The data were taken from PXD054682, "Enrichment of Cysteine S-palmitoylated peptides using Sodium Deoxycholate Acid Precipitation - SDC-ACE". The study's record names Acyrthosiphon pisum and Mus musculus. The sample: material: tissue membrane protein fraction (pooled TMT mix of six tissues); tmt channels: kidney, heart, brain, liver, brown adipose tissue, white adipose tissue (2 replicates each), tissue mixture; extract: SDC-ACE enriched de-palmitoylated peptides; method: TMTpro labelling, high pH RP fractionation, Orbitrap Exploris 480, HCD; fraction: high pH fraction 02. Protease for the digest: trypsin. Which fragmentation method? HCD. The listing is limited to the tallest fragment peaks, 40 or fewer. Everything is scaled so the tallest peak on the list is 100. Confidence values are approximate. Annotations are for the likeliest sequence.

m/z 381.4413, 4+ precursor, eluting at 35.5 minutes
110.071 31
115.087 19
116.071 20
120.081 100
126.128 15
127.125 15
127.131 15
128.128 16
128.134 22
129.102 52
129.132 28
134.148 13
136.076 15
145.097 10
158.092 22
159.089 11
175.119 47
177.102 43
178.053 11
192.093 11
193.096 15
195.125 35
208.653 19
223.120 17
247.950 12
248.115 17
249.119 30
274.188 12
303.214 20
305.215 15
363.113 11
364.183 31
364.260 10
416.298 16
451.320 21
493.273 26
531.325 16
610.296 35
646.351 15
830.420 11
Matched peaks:
| m/z | ion |
|---|---|
| 175.12 | y1 |
| 303.21 | y2 |
| 416.30 | y3 |
| 208.65 | y3++ |
| 531.33 | y4 |
| 646.35 | y5 |
| 610.30 | y10++ |
| 158.09 | y1-NH3 |
| 129.10 | a2 |
| 120.08 | Imm-F |
Leading candidate: VGFC(+57.02)RGEADDLKR - 99%
PTMs: carbamidomethylation on C4 | Explained intensity: 38% | Bond coverage: 6 of 12 | Order not shown by the fragments: V1-F3, C4-A8